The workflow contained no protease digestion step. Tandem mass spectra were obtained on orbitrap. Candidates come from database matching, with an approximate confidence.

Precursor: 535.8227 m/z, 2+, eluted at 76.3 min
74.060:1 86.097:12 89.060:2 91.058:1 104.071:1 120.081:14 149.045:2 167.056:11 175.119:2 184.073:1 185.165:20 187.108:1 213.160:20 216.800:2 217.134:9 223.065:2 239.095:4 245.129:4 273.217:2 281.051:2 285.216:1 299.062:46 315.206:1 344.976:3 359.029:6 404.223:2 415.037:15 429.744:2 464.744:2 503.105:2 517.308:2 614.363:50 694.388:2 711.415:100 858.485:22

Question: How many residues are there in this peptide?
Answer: It contains 9 residues.

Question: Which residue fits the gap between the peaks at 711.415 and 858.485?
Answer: The residue matching the gap of 147.070 is phenylalanine (F), residue mass 147.068.

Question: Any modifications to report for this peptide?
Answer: The answer is no.

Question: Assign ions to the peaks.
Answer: 74.060 [imm T], 86.097 [imm L/I], 120.081 [imm F], 175.119 [y1], 185.165 [a2], 213.160 [b2], 217.134 [internal FP-CO], 245.129 [internal FP], 404.223 [y3], 429.744 [y7 2+], 517.308 [y4], 614.363 [y5], 694.388 [y6-NH3], 711.415 [y6], 858.485 [y7]

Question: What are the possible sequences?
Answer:
  LVFPPLTQR (very strong)

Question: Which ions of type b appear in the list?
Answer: b2.

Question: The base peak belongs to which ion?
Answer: The ion observed at m/z 711.415 is y6. It represents the last 6 residues (PPLTQR), charge 1+.